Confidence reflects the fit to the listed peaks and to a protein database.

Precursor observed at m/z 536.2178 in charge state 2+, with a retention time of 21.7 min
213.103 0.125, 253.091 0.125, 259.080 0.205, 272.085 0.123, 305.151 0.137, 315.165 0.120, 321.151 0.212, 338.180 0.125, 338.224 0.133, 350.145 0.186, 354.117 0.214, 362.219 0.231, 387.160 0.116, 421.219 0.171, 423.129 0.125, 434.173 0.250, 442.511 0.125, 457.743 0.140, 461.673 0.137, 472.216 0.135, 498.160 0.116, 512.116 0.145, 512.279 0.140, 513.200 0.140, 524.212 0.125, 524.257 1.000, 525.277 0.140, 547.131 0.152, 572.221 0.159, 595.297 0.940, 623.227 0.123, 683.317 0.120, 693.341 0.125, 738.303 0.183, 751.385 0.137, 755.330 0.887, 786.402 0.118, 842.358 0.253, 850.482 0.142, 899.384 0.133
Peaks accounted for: y2-NH3 at 321.151; y2 at 338.180; y3 at 524.257; y4 at 595.297; y5-NH3 at 738.303; y5 at 755.330; y6 at 842.358; y7 at 899.384
Leading candidate: GDGSC[Carbamidomethyl]AWYR
Match confidence: confident
Not ruled out: nothing close
Modified residues: carbamidomethylation on C5
Formula: C45H62N14O15S
Monoisotopic mass: 1070.4240 Da
Precursor mass error: -2.7 ppm
Backbone bonds with an ion: 6 of 8
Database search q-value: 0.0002
Stretches of unproven order: G1-D2, Y8-R9

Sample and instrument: The proteins had been digested by trypsin. These spectra were measured on timsTOF Pro.